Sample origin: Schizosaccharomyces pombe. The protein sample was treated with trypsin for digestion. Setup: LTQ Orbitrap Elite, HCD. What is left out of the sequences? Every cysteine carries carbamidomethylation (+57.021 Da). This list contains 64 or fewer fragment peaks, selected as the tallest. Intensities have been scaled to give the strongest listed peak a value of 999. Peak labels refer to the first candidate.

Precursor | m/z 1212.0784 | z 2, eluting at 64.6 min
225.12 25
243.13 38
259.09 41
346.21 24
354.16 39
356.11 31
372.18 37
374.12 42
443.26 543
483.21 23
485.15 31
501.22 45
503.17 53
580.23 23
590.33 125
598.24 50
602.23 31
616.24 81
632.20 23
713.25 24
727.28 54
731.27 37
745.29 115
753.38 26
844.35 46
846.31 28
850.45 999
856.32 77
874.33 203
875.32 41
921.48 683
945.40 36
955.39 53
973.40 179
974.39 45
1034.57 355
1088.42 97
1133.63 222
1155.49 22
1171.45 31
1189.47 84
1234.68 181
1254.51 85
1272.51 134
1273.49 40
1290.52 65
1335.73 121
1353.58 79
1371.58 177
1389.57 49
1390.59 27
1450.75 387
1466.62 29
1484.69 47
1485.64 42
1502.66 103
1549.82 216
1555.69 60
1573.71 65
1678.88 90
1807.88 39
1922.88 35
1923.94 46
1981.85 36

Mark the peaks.
225.12 b2-H2O+, 243.13 b2+, 259.09 internal-EE, 346.21 y3+, 354.16 b3-H2O+, 356.11 internal-EED-H2O, 372.18 b3+, 374.12 internal-EED, 443.26 y4+, 483.21 b4-H2O+, 501.22 b4+, 590.33 y5+, 598.24 b5-H2O+, 616.24 b5+, 727.28 b6-H2O+, 745.29 b6+, 850.45 y7+, 856.32 b7-H2O+, 874.33 b7+, 921.48 y8+, 945.40 a8+, 955.39 b8-H2O+, 973.40 b8+, 1034.57 y9+, 1088.42 b9+, 1133.63 y10+, 1171.45 b10-H2O+, 1189.47 b10+, 1234.68 y11+, 1272.51 b11-H2O+, 1290.52 b11+, 1335.73 y12+, 1371.58 b12-H2O+, 1450.75 y13+, 1502.66 b13+, 1549.82 y14+, 1555.69 b14-H2O+, 1573.71 b14+, 1678.88 y15+

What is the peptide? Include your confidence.
ELEEDEEVDTTVIAPYFPAQK, very high